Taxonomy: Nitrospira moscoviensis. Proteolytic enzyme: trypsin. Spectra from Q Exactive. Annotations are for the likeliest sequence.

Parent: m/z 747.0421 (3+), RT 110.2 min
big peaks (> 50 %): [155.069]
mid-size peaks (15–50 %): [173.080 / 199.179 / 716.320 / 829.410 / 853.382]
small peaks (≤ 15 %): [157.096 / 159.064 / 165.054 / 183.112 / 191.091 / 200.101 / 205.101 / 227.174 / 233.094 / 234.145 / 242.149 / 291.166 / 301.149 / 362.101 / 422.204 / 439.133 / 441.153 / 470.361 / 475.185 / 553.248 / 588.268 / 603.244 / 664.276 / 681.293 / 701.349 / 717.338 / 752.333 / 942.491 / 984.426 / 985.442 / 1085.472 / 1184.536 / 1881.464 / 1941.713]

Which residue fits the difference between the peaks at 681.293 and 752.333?
The residue mass of alanine (A) is 71.037, which matches the gap of 71.040.

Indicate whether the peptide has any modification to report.
No reportable modification.

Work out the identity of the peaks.
  234.145 y_2 +SK
  291.166 y_3 +G
  422.204 y_4 +M
  553.248 y_5 +M
  681.293 y_6 +Q
  752.333 y_7 +A
  853.382 y_8 +T
  984.426 y_9 +M
  1085.472 y_10 +T
  1184.536 y_11 +V
  227.174 b_2 +LI
  588.268 b_5 +DDM
  701.349 b_6 +L
  829.410 b_7 +Q
  942.491 b_8 +L
  664.276 y_6-NH3
  199.179 a_2
  200.101 internal AQ
  205.101 internal TM-CO
  233.094 internal TM
  242.149 internal LQ
  301.149 internal TAQ
  362.101 internal DDM
  475.185 internal IDDM

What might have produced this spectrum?
LIDDMLQLIVTMTAQMMGSK
Est. probability: 99%

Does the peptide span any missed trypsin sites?
No.